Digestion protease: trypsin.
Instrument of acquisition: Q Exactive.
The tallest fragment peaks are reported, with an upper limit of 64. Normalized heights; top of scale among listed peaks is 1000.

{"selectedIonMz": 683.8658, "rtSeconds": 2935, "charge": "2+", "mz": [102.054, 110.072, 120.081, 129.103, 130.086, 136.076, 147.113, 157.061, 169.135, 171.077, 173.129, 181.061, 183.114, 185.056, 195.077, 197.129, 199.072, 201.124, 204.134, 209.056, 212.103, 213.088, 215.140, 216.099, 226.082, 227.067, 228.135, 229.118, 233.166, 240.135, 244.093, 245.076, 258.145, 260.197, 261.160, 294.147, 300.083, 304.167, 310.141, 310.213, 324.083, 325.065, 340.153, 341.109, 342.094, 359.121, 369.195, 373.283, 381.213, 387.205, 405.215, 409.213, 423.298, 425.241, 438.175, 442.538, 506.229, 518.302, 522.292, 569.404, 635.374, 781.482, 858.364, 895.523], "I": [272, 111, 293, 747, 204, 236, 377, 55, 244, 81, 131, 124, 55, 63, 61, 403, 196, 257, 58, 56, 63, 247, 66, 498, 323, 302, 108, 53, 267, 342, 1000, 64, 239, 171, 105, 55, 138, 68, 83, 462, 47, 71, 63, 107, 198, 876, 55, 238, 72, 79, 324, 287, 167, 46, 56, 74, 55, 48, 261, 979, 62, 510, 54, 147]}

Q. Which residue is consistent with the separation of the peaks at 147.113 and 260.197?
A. The gap equals 113.084 and corresponds to leucine or isoleucine (L/I), which has a residue mass of 113.084.

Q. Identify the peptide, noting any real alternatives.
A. NEDINPDPVLLK
P(correct): 0.99

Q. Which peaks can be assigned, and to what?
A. E immonium 102.05, y_1-H2O+ 129.10, y_1-NH3+ 130.09, y_1+ 147.11, int(PV-CO) 169.14, int(PV) 197.13, int(DI-CO) 201.12, int(NP) 212.10, int(PD) 213.09, a_2+ 216.10, b_2-H2O+ 226.08, b_2-NH3+ 227.07, int(IN) 228.14, int(DI) 229.12, b_2+ 244.09, int(ED) 245.08, y_2+ 260.20, int(PDP) 310.14, int(PVL) 310.21, b_3-H2O+ 341.11, b_3-NH3+ 342.09, b_3+ 359.12, y_3+ 373.28, int(PVLL) 423.30, int(DPVL) 425.24, int(PDPVL) 522.29, y_5+ 569.40, int(PDPVLL) 635.37, y_7+ 781.48, y_8+ 895.52

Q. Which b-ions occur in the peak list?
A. b2 and b3.

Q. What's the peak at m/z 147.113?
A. The ion at m/z 147.113 is y_1+, corresponding to the last residue (K), charge 1+.